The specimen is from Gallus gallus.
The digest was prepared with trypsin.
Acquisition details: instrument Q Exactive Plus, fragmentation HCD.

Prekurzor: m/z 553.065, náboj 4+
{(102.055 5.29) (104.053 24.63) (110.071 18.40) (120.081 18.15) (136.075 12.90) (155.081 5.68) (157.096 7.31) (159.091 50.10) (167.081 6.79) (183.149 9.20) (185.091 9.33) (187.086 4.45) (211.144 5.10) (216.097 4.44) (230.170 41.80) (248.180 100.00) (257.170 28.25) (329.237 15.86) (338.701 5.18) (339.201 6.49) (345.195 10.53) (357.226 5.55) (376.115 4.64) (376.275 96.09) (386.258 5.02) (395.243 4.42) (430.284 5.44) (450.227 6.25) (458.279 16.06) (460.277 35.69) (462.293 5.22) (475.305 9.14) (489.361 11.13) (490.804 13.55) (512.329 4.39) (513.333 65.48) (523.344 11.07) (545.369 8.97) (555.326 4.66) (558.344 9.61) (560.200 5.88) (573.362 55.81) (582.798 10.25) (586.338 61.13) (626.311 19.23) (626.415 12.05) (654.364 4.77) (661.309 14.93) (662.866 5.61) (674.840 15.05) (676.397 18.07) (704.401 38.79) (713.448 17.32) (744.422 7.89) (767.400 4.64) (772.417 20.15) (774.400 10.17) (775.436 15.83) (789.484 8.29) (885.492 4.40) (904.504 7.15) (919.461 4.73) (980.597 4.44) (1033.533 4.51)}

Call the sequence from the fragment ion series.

The neutral mass of the precursor (m/z 553.065, 4+) is 2208.231 Da.

y series, read from the C-terminus, beginning at water plus a proton (19.018):
y1 376.275: +357.257 = K(+229.16)
y2 513.333: +137.058 = H
y3 626.415: +113.082 = L/I
y4 713.448: +87.033 = S
y(n) 980.597: +267.149 = a gap, left open
Delta (MH+ - last y): 1228.64 = a gap, left open

b ions read from the N-terminal end; the starting point is a proton (1.007):
b1 345.195: +344.188 = D with the terminal +229.16
b2 458.279: +113.084 = L/I
b3 586.338: +128.059 = Q
b4 772.417: +186.079 = W
b5 885.492: +113.075 = L/I

Given the precursor mass, the b ion at 885.492 and the y ion at 980.597 break bonds that are 344.16 apart: a gap, left open

These steps get as far as [TMT6plex]-DLQWL[344.16][267.149]SLHK[TMT6plex], leaving the gaps open. Read L as L or I.

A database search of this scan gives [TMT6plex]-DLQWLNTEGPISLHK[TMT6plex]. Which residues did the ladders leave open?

NTE accounts for the 344.16 gap (calc. 344.133).
GPI accounts for the 267.149 gap (calc. 267.158).
The whole peptide comes to 2208.231 Da, against 2208.231 measured.

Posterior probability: 99%
Fragment annotation:
mz,ion
376.275,y_1
513.333,y_2
586.338,b_3
159.091,immonium W
230.170,cleaved tag
257.170,y_2++
772.417,b_4
110.071,immonium H
713.448,y_4
458.279,b_2
490.804,y_7++
626.415,y_3
345.195,b_1
558.344,a_3
183.149,internal PI-CO
744.422,a_4
155.081,internal GP
662.866,y_10++
357.226,y_4++
430.284,a_2
102.055,immonium E
462.293,y_6++
211.144,internal PI
654.364,y_10-NH3++
555.326,y_8++
980.597,y_7
216.097,internal NT
885.492,b_5